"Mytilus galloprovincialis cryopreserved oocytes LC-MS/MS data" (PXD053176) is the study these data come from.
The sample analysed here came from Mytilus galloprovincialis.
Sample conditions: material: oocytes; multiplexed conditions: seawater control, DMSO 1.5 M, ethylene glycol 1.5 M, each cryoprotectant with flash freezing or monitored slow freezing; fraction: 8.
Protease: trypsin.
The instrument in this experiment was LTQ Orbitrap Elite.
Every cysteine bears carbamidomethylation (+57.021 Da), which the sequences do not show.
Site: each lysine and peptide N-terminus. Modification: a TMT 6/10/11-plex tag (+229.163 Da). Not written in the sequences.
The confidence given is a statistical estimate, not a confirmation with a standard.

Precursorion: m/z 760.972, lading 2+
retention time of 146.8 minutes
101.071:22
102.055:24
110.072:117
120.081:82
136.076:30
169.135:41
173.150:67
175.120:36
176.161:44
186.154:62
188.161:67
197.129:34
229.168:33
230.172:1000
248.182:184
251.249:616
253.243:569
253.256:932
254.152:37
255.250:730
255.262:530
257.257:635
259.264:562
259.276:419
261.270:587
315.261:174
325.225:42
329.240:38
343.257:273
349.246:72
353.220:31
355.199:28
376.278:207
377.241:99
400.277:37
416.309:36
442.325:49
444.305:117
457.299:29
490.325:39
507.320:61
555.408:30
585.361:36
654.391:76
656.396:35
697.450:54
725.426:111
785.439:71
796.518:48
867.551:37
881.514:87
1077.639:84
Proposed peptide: LTPVGVAFMK
How sure: 99%
Alternatives: none
PTMs: only the fixed ones
Intensity explained: 26%
Bonds covered: 8 of 9
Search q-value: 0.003
Organism: Mytilus galloprovincialis
Measured neutral mass: 1519.929 Da
Residues the ladder does not order: P3-V4
What each peak is:
  120.08 Imm-F
  230.17 intact tag
  315.26 a1
  343.26 b1
  376.28 y1
  416.31 a2
  444.31 b2
  507.32 y2
  654.39 y3
  697.45 b5
  725.43 y4
  796.52 b6
  867.55 b7
  881.51 y6
  1077.64 y8